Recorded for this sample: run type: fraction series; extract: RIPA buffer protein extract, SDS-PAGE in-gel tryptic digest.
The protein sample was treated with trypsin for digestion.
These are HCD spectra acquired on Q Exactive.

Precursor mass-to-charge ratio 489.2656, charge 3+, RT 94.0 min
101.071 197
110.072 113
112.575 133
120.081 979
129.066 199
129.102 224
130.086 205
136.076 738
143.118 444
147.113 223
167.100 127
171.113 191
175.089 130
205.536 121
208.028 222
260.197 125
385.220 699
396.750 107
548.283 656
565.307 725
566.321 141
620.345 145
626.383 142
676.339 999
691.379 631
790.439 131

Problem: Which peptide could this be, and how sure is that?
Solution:
1. RLDYQVAMQTLK: 99%

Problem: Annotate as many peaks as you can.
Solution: 147.11 y1, 260.20 y2, 620.35 y5, 691.38 y6, 385.22 b3, 548.28 b4, 676.34 b5, 129.10 y1-H2O, 130.09 y1-NH3, 143.12 internal-VA-CO, 171.11 internal-VA, 101.07 imm(Q), 136.08 imm(Y)

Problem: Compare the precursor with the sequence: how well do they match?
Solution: The calculated value is m/z 489.2659, and the resulting error is -0.6 ppm.

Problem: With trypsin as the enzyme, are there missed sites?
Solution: 1, namely after R1.